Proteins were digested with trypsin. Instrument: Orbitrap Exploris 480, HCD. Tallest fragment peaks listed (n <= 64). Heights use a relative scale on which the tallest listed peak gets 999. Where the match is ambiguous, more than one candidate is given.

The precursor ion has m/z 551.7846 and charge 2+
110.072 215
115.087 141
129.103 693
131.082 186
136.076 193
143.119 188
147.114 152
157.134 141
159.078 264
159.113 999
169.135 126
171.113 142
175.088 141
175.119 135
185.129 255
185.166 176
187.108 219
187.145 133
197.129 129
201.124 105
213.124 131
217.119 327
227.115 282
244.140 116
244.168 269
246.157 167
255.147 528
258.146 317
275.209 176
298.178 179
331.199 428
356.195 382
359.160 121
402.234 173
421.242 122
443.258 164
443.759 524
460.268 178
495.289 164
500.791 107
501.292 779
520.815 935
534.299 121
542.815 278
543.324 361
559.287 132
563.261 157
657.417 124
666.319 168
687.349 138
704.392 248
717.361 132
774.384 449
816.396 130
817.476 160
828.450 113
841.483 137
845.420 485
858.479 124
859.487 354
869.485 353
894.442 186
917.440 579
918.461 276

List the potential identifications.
{"SAVAGWEAPSK": "very high, 99%"}

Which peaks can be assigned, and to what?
[(129.103, "y1-18"), (845.420, "y8"), (774.384, "y7"), (331.199, "y3"), (217.119, "y2-17"), (258.146, "b3"), (159.078, "b2"), (131.082, "a2"), (402.234, "y4"), (147.114, "y1"), (717.361, "y6")]

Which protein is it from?
Transcriptional regulator, contains XRE-family HTH domain (SAMN02745219_03010, A0A1M6KZK6, Desulfofundulus thermosubterraneus), residues 35 to 45.